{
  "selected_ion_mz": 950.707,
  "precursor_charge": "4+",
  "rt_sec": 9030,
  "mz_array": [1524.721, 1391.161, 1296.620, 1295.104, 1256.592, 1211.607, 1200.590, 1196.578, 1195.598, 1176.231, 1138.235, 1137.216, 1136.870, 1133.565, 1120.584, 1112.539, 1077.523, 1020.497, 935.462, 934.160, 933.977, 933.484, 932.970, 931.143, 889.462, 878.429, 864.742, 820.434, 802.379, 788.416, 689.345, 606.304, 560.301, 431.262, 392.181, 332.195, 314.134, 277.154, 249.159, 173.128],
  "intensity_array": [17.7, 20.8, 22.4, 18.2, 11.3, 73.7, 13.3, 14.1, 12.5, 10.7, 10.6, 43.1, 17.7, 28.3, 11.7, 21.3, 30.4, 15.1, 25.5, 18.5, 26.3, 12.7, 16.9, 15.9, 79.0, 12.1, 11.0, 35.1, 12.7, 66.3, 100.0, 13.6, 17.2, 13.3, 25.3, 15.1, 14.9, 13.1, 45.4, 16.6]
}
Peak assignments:
m/z 689.345: y6
m/z 889.462: y8
m/z 1211.607: b10
m/z 788.416: y7
m/z 249.159: a2
m/z 1077.523: y10
m/z 392.181: b3
m/z 1296.620: b23²⁺
m/z 1112.539: b9
m/z 1295.104: y24²⁺
m/z 1136.870: y31³⁺
m/z 1524.721: b13
m/z 560.301: y5
m/z 332.195: y3
m/z 1020.497: y9
m/z 314.134: int(PTD)
m/z 606.304: b10²⁺
m/z 431.262: y4
m/z 277.154: b2
m/z 802.379: b14-H2O²⁺
m/z 864.742: b23³⁺
Likeliest peptide: YLDPPLHEFVPTDPEDIKALADDMGMTVEEVNAK (90%)
PTMs: none | Calculated monoisotopic mass: 3798.8008 Da | Share of listed intensity explained: 64% | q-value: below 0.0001 | From protein: Pyruvate, phosphate dikinase (ppdK, A0ABV1DDD0)

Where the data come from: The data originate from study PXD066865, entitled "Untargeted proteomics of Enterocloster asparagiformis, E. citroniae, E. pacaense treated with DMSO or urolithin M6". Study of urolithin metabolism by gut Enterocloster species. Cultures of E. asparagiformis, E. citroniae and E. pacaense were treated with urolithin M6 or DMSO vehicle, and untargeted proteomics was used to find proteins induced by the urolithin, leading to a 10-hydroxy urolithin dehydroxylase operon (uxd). The sample: material: cell lysate; treatment: vehicle (DMSO); time: 4 h. The protease used was trypsin. Recorded on Orbitrap Fusion.